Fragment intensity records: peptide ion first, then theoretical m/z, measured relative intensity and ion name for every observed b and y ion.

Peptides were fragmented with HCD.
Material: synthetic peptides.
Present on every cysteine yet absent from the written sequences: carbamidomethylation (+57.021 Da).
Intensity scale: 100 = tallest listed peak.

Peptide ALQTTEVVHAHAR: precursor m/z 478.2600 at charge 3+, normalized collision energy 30
175.119 13 y1
185.128 30 b2
246.156 8 y2
296.159 17 y5++
313.187 9 b3
345.693 14 y6++
383.215 16 y3
395.228 21 y7++
454.252 37 y4
459.749 17 y8++
510.273 29 y9++
560.797 100 y10++
591.311 59 y5
624.826 32 y11++
690.379 33 y6
789.448 16 y7
918.490 11 y8
1019.538 14 y9

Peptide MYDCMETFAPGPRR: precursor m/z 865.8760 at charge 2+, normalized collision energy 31
175.119 14 y1
295.111 5 b2
410.138 6 b3
451.254 7 y8++
515.775 3 y9++
570.169 5 b4
581.295 3 y10++
582.347 12 y5
653.384 4 y6
661.311 100 y11++
701.209 3 b5
718.824 13 y12++
800.356 5 y13++
830.252 3 b6
901.500 10 y8
931.299 3 b7
1030.543 3 y9
1078.368 1 b8
1149.405 3 b9
1161.583 2 y10
1556.633 6 b13

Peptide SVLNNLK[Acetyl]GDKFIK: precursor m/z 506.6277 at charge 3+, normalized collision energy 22
187.108 11 b2
552.824 2 y9++
609.846 14 y10++
666.388 100 y11++
715.922 1 y12++

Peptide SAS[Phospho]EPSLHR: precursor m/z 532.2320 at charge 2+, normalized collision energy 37
159.076 2 b2
175.119 13 y1
305.177 11 y5++
312.178 7 y2
326.075 2 b3
425.262 4 y3
512.294 11 y4
609.347 100 y5
738.389 10 y6

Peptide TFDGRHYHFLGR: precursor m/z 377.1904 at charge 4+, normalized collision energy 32
175.119 21 y1
232.140 21 y2
246.650 2 y4++
249.123 2 b2
315.180 31 y5++
345.224 55 y3
381.537 28 y9+++
396.711 5 y6++
419.879 21 y10+++
465.241 6 y7++
468.902 19 y11+++
492.293 100 y4
571.802 20 y9++
577.273 1 b5
629.315 26 y10++
714.332 1 b6
792.415 5 y6
877.395 1 b7
929.474 2 y7

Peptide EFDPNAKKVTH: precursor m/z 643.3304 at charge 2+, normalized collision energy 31
156.077 91 y1
257.124 16 y2
277.118 2 b2
356.193 5 y3
392.145 4 b3
399.235 4 y7++
447.761 100 y8++
484.288 6 y4
505.275 19 y9++
565.796 4 b10++
578.809 9 y10++
612.383 6 y5
674.278 3 b6
683.420 6 y6
797.463 3 y7
894.516 24 y8
930.468 3 b8
1009.543 7 y9
1130.584 10 b10